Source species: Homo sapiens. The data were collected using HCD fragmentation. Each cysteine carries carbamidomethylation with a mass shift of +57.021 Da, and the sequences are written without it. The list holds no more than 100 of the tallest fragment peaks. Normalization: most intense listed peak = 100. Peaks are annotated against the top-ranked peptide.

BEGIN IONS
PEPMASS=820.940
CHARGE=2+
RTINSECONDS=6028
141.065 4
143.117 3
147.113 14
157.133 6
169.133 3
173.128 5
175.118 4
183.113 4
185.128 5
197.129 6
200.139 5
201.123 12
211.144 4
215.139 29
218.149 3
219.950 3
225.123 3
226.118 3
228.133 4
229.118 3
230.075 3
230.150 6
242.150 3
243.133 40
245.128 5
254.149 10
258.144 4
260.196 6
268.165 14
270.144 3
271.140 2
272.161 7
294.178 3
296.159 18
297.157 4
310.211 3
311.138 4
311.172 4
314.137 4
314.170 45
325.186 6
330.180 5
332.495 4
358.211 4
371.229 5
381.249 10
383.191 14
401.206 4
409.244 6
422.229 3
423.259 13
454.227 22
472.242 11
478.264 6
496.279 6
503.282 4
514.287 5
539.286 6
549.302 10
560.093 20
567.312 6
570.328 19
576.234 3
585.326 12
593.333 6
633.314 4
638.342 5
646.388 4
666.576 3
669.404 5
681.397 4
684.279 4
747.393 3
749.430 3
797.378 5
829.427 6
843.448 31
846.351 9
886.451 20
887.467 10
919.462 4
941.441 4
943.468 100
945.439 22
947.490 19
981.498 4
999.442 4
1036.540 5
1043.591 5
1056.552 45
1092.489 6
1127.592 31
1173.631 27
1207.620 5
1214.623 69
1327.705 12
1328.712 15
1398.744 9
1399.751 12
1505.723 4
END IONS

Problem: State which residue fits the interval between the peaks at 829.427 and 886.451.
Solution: Taking the difference yields 57.024, in agreement with glycine (G), residue mass 57.021.

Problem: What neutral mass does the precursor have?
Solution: 1639.865 Da = 2 × (m/z − 1.00728).

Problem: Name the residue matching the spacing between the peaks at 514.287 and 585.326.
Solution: For a gap of 71.039, the match is alanine (A), with residue mass 71.037.

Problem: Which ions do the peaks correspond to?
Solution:
ion	m/z
y1	147.113
internal LA-28	157.133
internal LS-28	173.128
internal LS-18	183.113
internal LA	185.128
internal LS	201.123
a2	215.139
b2-18	225.123
internal LGG	228.133
internal ALG	242.150
b2	243.133
internal ALS-18	254.149
y2	260.196
internal ALS	272.161
b3-18	296.159
internal FY	311.138
b3	314.170
b4-18	409.244
y3	423.259
y8^2	472.242
b5-18	496.279
b5	514.287
b6-18	567.312
y4	570.328
b6	585.326
y6	829.427
y7	886.451
y8	943.468
y9	1056.552
y10	1127.592
y11	1214.623
y12	1327.705
y12+i	1328.712
y13	1398.744
y13+i	1399.751

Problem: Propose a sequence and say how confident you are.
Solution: ELALSALGGCVFYLK
Est. probability: 99%

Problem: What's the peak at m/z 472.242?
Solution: The ion y8^2 accounts for m/z 472.242: the last 8 residues (GGCVFYLK), charge 2+.

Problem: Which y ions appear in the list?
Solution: y1, y2, y3, y4, y6, y7, y8, y9, y10, y11, y12 and y13.

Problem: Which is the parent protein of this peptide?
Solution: DNA mismatch repair protein Msh6 (MSH6, P52701), residues 678 to 692.

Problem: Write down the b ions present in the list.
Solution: b2, b3, b5 and b6.